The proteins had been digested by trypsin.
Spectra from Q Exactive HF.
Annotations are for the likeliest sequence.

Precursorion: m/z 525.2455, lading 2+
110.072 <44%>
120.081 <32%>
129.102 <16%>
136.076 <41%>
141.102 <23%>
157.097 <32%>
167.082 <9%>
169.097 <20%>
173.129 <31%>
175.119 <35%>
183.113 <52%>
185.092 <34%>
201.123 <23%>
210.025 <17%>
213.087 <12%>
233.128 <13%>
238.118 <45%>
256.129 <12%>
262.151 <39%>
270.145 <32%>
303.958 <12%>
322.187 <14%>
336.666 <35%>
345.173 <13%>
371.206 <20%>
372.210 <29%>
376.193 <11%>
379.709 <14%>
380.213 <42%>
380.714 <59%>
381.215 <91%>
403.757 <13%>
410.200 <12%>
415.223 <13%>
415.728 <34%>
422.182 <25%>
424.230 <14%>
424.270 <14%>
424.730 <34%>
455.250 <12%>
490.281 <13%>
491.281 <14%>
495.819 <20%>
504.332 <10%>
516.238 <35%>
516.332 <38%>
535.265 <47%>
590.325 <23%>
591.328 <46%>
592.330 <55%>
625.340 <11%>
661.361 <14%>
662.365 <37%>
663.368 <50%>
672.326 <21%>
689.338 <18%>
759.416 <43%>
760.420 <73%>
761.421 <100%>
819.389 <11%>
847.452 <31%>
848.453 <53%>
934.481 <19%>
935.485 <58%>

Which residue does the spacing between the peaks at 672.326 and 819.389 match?
gap=147.063; residue=phenylalanine (F); residue mass=147.068

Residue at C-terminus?
R, that is, arginine.

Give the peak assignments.
ion	m/z
y4	535.265
H immonium	110.072
y2	262.151
y1	175.119
precursor-H2O(2+)	516.238
y5(2+)	336.666
F immonium	120.081
y3	422.182
y5	672.326
y6(2+)	410.200
b2-H2O	213.087
y6	819.389

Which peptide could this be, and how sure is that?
{"ETFHLC(cam)SR": "very strong, 99%"}